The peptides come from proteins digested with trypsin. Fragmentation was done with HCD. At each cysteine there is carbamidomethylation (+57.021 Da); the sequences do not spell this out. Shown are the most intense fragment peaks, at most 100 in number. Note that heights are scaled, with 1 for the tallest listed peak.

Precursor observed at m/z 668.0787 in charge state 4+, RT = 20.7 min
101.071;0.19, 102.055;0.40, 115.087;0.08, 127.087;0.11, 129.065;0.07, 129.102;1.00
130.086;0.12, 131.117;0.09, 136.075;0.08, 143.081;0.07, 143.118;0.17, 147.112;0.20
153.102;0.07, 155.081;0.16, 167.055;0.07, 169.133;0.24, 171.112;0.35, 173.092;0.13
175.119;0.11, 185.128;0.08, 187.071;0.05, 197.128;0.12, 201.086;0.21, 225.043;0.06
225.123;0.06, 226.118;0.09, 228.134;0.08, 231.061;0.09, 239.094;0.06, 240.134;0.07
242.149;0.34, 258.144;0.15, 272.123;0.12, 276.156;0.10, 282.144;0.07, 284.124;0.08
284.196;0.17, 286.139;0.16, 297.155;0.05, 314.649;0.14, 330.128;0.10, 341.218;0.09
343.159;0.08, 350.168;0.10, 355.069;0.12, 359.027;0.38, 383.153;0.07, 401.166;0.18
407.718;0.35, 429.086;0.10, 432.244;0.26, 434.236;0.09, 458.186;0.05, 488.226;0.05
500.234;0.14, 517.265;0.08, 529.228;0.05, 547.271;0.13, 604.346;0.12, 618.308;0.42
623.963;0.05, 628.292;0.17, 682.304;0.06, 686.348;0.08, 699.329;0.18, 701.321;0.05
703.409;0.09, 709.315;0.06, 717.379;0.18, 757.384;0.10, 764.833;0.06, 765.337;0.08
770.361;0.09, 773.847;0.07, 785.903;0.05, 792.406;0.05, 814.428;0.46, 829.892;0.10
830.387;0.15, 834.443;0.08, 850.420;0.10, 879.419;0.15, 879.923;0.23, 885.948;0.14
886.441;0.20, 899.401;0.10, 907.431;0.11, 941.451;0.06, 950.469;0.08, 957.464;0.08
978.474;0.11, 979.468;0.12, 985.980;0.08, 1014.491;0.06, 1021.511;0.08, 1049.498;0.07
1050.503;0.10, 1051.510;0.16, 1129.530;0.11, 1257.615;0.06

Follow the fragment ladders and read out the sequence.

Precursor (4+) at m/z 668.0787: neutral mass 2668.286 Da.

The y series goes from the C-terminus, and its starting value is water plus a proton (19.018):
y1 147.112: +128.094 = K
y2 276.156: +129.044 = E
y 432.244: +156.088 = a gap, perhaps R, or G + V
y 547.271: +115.027 = D
y 618.308: +71.037 = A
y 717.379: +99.071 = V
y 814.428: +97.049 = P
y 1129.530: +315.102 = a gap, perhaps E + W
y 1257.615: +128.085 = K
Subtract the last y ion from the whole peptide (MH+): 1411.68 = unidentified residues

Here is the b series, read from the N-terminus and starting from a proton (1.007):
b 171.112: +170.105 = a gap, perhaps A + V, or G + L/I
b 286.139: +115.027 = D
b 401.166: +115.027 = D
b 500.234: +99.068 = V
b 628.292: +128.058 = Q
b 699.329: +71.037 = A
b 770.361: +71.032 = A
b 899.401: +129.040 = E

Between the cleavages of b 899.401 and y 1257.615, by the precursor mass: 513.28 = unidentified residues

That gives <gap 170.105>DDVQAAE<gap 513.28>K<gap 315.102>PVAD<gap 156.088>EK; these steps do not settle the rest.

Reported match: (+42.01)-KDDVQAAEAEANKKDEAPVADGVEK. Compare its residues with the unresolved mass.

(+42.01)-K weighs 170.106, for the gap of 170.105.
AEANK weighs 513.255, for the gap of 513.28.
DEA weighs 315.107, for the gap of 315.102.
GV weighs 156.090, for the gap of 156.088.
Whole peptide: calculated 2668.283 Da, measured 2668.286.

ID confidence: confident, 99%
Fragment ions:
| m/z | ion |
|---|---|
| 129.102 | y1-H2O |
| 814.428 | y8 |
| 618.308 | y6 |
| 102.055 | imm E |
| 407.718 | y8^2+ |
| 171.112 | b1 |
| 432.244 | y4 |
| 169.133 | internal PV-CO |
| 201.086 | b3^2+ |
| 147.112 | y1 |
| 101.071 | imm Q |
| 699.329 | b6 |
| 401.166 | b3 |
| 717.379 | y7 |
| 628.292 | b5 |
| 143.118 | a1 |
| 286.139 | b2 |
| 258.144 | a2 |
| 314.649 | b5^2+ |
| 885.948 | y17^2+ |
| 500.234 | b4 |
| 547.271 | y5 |
| 197.128 | internal PV |
| 130.086 | y1-NH3 |
| 272.123 | internal AAE |
| 1129.530 | y11 |
| 276.156 | y2 |
| 330.128 | internal DDV |
| 899.401 | b8 |
| 850.420 | y16^2+ |
| 350.168 | b6^2+ |
| 434.236 | y9-H2O^2+ |
| 770.361 | b7 |
| 231.061 | internal DD |
| 343.159 | internal DVQ |
| 115.087 | internal AA-CO |
| 950.469 | y18^2+ |
| 985.980 | y19^2+ |
| 1021.511 | y20^2+ |
| 228.134 | internal VQ |
| 143.081 | internal AA |
| 383.153 | b3-H2O |
| 1257.615 | y12 |
| 682.304 | b6-NH3 |
| 941.451 | y18-H2O^2+ |
| 785.903 | y15^2+ |
| 458.186 | internal DDVQ |
| 187.071 | internal AD |